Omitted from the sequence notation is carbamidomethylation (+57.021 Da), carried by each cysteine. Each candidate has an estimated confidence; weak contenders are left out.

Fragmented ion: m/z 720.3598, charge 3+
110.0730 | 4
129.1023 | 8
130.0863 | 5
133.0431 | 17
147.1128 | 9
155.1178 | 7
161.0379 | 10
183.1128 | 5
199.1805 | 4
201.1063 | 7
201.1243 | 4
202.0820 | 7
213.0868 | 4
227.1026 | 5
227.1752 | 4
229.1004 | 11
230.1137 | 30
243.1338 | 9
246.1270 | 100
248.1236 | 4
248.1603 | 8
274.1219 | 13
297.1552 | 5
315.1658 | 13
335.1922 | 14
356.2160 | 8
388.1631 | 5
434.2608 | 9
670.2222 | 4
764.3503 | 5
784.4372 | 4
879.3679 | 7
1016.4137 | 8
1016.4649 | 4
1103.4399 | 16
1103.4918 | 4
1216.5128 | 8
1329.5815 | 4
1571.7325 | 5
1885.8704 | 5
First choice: CINSLLELLSHDNTDVSTK
Estimated probability: 0.90
Modified residues: only the fixed ones; Monoisotopic mass: 2158.0576 Da; Error: -0.0 ppm; Share of listed intensity explained: 65%; Bond coverage: 8 of 18; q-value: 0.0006; Residues whose order the peaks leave open: C1-I2, S4-L9, H11-D15
Fragment matches:
147.1128: y1 +K
248.1603: y2 +T
335.1922: y3 +S
434.2608: y4 +V
1016.4649: y9
1103.4918: y10 +S
274.1219: b2 +CI
388.1631: b3 +N
129.1023: y1-H2O
130.0863: y1-NH3
133.0431: a1
246.1270: a2
183.1128: SL-H2O internal
199.1805: LL-CO internal
201.1243: SL internal
202.0820: NS internal
227.1752: LL internal
243.1338: LE internal
297.1552: INS-H2O internal
315.1658: INS internal
356.2160: LLE internal
110.0730: H immonium

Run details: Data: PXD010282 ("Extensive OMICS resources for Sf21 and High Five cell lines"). The study's record names Spodoptera frugiperda and Trichoplusia ni. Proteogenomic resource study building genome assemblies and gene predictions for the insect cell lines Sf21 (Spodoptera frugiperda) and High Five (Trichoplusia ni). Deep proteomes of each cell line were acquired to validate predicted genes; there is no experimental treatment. Recorded for this sample: strain: Sf21; material: cells; extract: tryptic peptides, high pH reversed-phase prefractionated; method: MaxQuant Andromeda peak list, HCD FTMS. Digest: trypsin. Processing: isotope clusters collapsed and converted to charge 1; other peaks left as measured.